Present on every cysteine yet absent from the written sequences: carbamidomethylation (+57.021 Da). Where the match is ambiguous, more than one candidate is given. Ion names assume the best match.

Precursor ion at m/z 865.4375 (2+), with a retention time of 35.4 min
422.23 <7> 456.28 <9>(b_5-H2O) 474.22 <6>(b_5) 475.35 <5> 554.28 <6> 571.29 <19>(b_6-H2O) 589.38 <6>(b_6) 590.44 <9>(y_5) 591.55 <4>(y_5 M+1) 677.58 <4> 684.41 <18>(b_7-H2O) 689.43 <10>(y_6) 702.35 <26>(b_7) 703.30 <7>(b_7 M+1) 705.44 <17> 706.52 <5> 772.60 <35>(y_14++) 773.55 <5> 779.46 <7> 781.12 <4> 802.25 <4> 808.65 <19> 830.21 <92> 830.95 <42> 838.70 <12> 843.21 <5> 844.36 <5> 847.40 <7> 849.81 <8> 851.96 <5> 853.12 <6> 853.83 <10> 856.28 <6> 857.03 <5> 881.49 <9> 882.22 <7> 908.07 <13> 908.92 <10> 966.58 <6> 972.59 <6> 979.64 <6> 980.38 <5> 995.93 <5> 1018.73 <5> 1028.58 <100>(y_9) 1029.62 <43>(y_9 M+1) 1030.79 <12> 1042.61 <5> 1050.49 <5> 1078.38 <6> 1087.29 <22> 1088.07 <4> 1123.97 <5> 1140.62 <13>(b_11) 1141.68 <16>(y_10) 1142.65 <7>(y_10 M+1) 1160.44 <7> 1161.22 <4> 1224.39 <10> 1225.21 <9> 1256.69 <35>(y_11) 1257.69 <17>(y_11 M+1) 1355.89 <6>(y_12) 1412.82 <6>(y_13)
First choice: SVMGVDIPEIVDNVDK (very high, 99%)
Elemental formula: C74H124N18O27S
Monoisotopic mass: 1728.8604 Da
Error: +0.0 ppm
Matched intensity: 47%
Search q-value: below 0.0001
Measured neutral mass: 1728.860 Da

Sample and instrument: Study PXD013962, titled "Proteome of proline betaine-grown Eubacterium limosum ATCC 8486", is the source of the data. The biological material was derived from Eubacterium limosum. Protease used: trypsin. Note that the instrument was Orbitrap Fusion. Fragment masses are of low resolution, good to about 0.5 m/z.